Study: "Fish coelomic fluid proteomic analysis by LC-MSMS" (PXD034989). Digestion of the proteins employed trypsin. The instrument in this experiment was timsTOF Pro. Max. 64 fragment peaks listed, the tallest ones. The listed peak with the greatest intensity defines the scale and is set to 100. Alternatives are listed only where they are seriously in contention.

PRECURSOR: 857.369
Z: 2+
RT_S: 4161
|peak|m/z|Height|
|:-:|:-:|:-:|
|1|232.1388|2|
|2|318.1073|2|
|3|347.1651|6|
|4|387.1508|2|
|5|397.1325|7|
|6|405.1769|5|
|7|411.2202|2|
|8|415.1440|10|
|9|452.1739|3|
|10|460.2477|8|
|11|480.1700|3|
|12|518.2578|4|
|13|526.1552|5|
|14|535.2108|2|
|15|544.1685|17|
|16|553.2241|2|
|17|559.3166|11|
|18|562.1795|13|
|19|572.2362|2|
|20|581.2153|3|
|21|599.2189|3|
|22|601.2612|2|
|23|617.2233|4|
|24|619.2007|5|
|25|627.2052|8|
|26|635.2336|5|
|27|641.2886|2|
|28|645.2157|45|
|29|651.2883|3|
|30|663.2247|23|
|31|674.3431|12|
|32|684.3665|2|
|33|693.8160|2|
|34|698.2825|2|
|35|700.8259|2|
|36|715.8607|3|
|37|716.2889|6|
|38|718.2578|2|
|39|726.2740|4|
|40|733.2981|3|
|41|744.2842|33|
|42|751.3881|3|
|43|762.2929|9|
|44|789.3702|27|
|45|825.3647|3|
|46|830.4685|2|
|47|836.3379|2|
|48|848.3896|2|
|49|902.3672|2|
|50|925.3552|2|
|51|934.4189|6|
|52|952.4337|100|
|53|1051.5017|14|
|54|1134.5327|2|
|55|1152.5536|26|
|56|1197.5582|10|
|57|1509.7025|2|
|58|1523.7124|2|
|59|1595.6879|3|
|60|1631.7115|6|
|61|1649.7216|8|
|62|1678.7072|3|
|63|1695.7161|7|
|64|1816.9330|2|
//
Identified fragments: 232.1388 -> y2; 347.1651 -> y3; 460.2477 -> y4; 559.3166 -> y5; 674.3431 -> y6; 789.3702 -> y7; 952.4337 -> y8; 1051.5017 -> y9; 1152.5536 -> y10; 693.8160 -> y12^2+; 415.1440 -> b4; 562.1795 -> b5; 663.2247 -> b6; 762.2929 -> b7; 925.3552 -> b8; 934.4189 -> y8-H2O; 1134.5327 -> y10-H2O; 641.2886 -> y11-H2O^2+; 397.1325 -> b4-H2O; 544.1685 -> b5-H2O; 645.2157 -> b6-H2O; 744.2842 -> b7-H2O; 387.1508 -> a4; 635.2336 -> a6; 825.3647 -> precursor-CH4SO^2+
Top hit: [Gln->pyro-Glu]-QTDSM[Oxidation]TVYDDVLDGR - near certain, 99%
Formula: C70H108N18O30S | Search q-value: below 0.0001 | Observed mass: 1712.723 Da | Order taken from the database: Q1-D3, G14-R15